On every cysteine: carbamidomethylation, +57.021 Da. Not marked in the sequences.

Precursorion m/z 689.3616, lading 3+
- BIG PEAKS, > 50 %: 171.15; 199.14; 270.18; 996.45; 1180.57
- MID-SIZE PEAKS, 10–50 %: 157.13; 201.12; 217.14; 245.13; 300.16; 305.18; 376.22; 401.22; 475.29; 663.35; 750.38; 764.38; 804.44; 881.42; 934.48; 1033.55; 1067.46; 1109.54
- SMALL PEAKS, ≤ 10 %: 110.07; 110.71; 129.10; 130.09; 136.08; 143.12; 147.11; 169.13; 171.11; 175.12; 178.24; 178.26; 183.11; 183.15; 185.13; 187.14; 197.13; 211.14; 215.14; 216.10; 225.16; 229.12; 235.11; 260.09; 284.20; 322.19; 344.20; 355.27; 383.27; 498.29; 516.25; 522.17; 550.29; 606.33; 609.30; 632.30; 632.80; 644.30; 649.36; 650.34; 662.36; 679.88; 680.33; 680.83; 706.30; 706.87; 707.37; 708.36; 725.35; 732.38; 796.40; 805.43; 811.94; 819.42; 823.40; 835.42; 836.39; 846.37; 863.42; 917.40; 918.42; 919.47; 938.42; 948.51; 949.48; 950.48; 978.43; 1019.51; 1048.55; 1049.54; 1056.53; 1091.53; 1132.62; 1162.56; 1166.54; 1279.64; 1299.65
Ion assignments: y1 +R 175.12, y7 804.44, y8 +D 919.47, y9 +H 1056.53, y12 +GSV 1299.65, y13²⁺ +L 706.87, y15²⁺ +PL 811.94, b2 +EV 229.12, a2 201.12, H immonium 110.07, Y immonium 136.08, y13²⁺ iso1 707.37
Peptide candidates:
- EVTNPLLGSVHDPIYQGAR (confidence 90%)
Elemental formula: C91H144N26O29; Matched intensity: 8%; Cleavages seen: 8 of 18; Observed mass: 2065.063 Da; Residues the ladder does not order: E1-V2, T3-N4, P5-L6, G8-V10, P13-A18
Looks chimeric with: VVALDMSGMVAGTK [z=2] - y1 147.11, b2 199.14, b3 270.18, y3 305.18, y4 376.22, b4 383.27, y5 475.29, b5 498.29, y6 606.33, y7 663.35, y8 750.38, y9 881.42, y10 996.45, y11 1109.54, y12 1180.57, y13 1279.64

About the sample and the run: Derived from Moorella thermoacetica ATCC 39073. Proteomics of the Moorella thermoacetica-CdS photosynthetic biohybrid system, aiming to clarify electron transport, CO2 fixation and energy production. Conditions of this sample: strain: ATCC 39073. Proteins were digested with trypsin. How were the spectra acquired? On Orbitrap Fusion Lumos, using HCD.